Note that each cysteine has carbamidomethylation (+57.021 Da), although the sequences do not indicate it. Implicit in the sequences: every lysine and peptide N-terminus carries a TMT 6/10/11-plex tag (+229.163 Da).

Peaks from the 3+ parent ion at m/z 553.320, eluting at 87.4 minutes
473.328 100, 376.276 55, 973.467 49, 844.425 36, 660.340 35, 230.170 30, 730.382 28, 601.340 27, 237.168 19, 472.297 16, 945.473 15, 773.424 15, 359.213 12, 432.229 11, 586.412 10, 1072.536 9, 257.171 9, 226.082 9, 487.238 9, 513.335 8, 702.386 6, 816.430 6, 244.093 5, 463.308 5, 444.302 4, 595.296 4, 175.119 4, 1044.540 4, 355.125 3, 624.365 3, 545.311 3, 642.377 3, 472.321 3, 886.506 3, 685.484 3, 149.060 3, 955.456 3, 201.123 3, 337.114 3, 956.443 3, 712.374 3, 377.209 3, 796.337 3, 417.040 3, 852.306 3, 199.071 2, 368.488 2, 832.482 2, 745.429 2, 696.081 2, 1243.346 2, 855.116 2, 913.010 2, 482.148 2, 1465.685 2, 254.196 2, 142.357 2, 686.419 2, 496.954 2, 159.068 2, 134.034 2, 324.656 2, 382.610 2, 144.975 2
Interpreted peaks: y(2) = 473.328, y(1) = 376.276, b(6) = 973.467, b(5) = 844.425, tag ion = 230.170, b(4) = 730.382, b(3) = 601.340, y(2)^2+ = 237.168, b(2) = 472.297, a(6) = 945.473, b(1) = 359.213, y(3) = 586.412, b(7) = 1072.536, int. EN-18 = 226.082, a(4) = 702.386, a(5) = 816.430, int. EN = 244.093, a(2) = 444.302, a(7) = 1044.540, y(4) = 685.484, b(6)-18 = 955.456, b(6)-17 = 956.443, b(4)-18 = 712.374
Proposed peptide: ELEENEVIPK
Posterior probability: 99%
Formula: C68[13C]8H126N14[15N]2O24 | Intensity explained: 72% | Cleavages seen: 9 of 9 | Measured neutral mass: 1656.938 Da
Further peaks fit a co-eluting peptide: SDIDLLEEHK [z=3] - b(2) = 432.229, y(2) = 513.335, b(3) = 545.311, y(3) = 642.377, b(4) = 660.340, b(5) = 773.424, b(6) = 886.506

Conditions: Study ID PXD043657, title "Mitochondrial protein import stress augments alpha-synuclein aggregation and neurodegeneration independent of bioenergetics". The material is from Mus musculus. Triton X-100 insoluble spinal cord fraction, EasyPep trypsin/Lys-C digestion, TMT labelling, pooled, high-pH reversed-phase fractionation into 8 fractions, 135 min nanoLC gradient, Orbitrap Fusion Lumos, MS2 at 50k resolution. Sample conditions: material: spinal cord, Triton X-100 insoluble fraction; extract: 0.5% Triton X-100 insoluble fraction. Protease used: trypsin. Data acquired on Orbitrap Fusion Lumos.